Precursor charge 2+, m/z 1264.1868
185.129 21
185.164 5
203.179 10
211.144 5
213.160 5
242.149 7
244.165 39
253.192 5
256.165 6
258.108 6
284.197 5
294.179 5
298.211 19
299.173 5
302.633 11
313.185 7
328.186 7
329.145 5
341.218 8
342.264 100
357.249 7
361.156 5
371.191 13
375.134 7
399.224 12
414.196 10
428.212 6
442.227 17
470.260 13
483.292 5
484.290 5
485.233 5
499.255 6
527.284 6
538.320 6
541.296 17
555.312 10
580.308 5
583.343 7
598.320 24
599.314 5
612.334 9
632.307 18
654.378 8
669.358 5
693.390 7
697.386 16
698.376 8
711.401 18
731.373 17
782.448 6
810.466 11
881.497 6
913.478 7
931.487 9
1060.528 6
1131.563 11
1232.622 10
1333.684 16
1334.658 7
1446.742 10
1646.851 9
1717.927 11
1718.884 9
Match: IALVDAAGVASLLTTAETVVC(cam)DIPK
Match confidence: 0.99
PTMs: carbamidomethylation on C21 | Chemical formula: C111H191N27O37S | Calculated mass: 2526.3615 Da | Precursor mass error: -1.0 ppm | Explained intensity: 42% | From protein: Heat shock protein 60 (EmuJ_001190900, A0A068XUP7) | Position in protein: 523-547 | Taxon: Echinococcus multilocularis
Fragment assignments: b2 at 185.129 | y2 at 244.165 | internal DAA at 258.108 | internal ALV at 284.197 | b3 at 298.211 | internal LVD at 328.186 | y3 at 357.249 | internal VC(cam)D at 375.134 | internal ALVD at 399.224 | b6 at 583.343 | y5 at 632.307 | b7 at 654.378 | b8-H2O at 693.390 | b8 at 711.401 | y6 at 731.373 | b9 at 810.466 | b10 at 881.497 | y8-H2O at 913.478 | y8 at 931.487 | y9 at 1060.528 | y10 at 1131.563 | y11 at 1232.622 | y12 at 1333.684 | y13 at 1446.742 | y15 at 1646.851

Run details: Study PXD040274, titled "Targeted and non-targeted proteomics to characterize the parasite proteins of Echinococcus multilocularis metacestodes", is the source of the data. Species of origin: Echinococcus multilocularis. Sample conditions: material: metacestode vesicle tissue; method: nanoLC C18, Q Exactive, data-dependent label-free. Proteolysis was carried out with trypsin. Fragmentation method: HCD.